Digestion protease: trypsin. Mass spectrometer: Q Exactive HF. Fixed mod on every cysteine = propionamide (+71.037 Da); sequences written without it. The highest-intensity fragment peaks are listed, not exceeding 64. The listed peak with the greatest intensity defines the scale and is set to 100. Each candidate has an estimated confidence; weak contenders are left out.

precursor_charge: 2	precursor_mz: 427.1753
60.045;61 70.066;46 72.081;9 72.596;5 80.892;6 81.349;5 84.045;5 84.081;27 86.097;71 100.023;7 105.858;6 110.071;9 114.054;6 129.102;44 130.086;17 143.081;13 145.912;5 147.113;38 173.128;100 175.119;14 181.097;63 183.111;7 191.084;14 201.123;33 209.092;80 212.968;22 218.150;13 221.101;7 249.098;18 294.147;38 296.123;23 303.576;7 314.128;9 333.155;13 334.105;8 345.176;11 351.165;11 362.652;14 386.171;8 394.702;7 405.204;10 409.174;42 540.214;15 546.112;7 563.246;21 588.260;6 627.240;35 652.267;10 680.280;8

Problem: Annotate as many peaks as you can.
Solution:
m/z 147.113: y1+
m/z 294.147: y2+
m/z 409.174: y3+
m/z 540.214: y4+
m/z 627.240: y5+
m/z 362.652: y6++
m/z 129.102: y1-H2O+
m/z 130.086: y1-NH3+
m/z 345.176: y3-CH4SO+
m/z 563.246: y5-CH4SO+
m/z 209.092: b2-H2O+
m/z 296.123: b3-H2O+
m/z 334.105: int SMD
m/z 60.045: imm S
m/z 70.066: imm P
m/z 84.045: imm E-H2O
m/z 84.081: imm K-NH3

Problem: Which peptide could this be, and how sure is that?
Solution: EPSMDM[Oxidation]K (prob. 99%)

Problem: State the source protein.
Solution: NADH dehydrogenase [ubiquinone] iron-sulfur protein 8, mitochondrial (NDUFS8, P42028), residues 45 to 51.

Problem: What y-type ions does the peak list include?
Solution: y1, y2, y3, y4, y5 and y6.